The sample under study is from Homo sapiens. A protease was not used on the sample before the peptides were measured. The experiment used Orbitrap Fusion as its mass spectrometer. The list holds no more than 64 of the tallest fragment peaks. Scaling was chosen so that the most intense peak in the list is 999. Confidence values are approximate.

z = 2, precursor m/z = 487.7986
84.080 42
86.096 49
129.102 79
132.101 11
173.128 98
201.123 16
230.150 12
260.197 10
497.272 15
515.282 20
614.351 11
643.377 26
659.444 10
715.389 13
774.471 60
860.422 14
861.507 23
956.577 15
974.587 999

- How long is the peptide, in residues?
  9 residues long.

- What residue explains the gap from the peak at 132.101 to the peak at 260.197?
  That is a gap of 128.096, so it matches lysine (K) (residue mass 128.095).

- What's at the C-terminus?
  L/I = leucine or isoleucine.

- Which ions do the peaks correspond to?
  imm. K-NH3 84.080; imm. L/I 86.096; y1 132.101; a2 173.128; b2 201.123; y2 260.197; b5-H2O 497.272; b5 515.282; b6 614.351; y6 659.444; y7 774.471; precursor 974.587

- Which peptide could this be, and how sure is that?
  {"SIDKAVTKL": "99%"}

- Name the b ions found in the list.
  b2, b5 and b6.

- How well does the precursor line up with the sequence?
  The mass error is +1.9 ppm, as the calculated m/z is 487.7977.

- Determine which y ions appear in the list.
  y1, y2, y6 and y7.